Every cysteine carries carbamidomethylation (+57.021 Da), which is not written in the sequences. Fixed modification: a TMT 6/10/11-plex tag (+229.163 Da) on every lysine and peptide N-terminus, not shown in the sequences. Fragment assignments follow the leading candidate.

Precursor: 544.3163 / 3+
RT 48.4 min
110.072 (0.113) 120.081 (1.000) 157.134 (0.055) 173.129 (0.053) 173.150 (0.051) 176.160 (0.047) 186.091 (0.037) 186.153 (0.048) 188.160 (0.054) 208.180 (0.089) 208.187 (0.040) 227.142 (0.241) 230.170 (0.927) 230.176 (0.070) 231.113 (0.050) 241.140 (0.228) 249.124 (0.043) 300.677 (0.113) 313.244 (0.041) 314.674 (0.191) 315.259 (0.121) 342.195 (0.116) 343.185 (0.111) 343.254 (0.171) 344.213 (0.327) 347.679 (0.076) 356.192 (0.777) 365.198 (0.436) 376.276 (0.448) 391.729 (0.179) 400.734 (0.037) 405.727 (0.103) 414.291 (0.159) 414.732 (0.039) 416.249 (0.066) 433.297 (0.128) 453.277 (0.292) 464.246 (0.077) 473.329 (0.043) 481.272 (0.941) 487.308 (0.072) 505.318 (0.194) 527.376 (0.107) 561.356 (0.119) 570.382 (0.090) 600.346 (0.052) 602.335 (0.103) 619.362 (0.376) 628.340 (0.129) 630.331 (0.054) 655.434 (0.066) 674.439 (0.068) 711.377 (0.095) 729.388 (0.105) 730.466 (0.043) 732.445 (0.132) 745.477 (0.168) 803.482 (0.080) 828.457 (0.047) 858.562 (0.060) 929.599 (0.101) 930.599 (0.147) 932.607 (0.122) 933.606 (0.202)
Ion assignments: y1+ (376.276) | y2+ (505.318) | y3+ (619.362) | y4+ (732.445) | y5+ (803.482) | b1+ (344.213) | b2+ (481.272) | b2++ (241.140) | b3+ (628.340) | b3++ (314.674) | b4+ (729.388) | b4++ (365.198) | b5+ (828.457) | b5++ (414.732) | y2-H2O+ (487.308) | y3-NH3+ (602.335) | b2-NH3+ (464.246) | b4-H2O+ (711.377) | b4-H2O++ (356.192) | b5-H2O++ (405.727) | a2+ (453.277) | a3+ (600.346) | internal-FT-H2O (231.113) | internal-FT (249.124) | Imm-H (110.072) | Imm-F (120.081) | whole tag (230.170)
Best hit: NHFTVALNEK (high, 99%)
Formula: C68[13C]8H121N17[15N]2O20
Mass error: +1.6 ppm
Cleavages seen: 9 of 9
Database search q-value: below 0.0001
Source protein: Sulfotransferase 1E1 (SULT1E1, P49888)
Position in protein: 265-274
Neutral mass: 1629.927 Da
Residues the ladder does not order: none

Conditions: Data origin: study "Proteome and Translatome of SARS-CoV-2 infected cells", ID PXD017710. Sample source (organism): Homo sapiens. Sample details: run type: fraction series; material: cells; fraction: 7. Proteins were cut into peptides with trypsin. MS/MS on Q Exactive HF, fragmentation by HCD.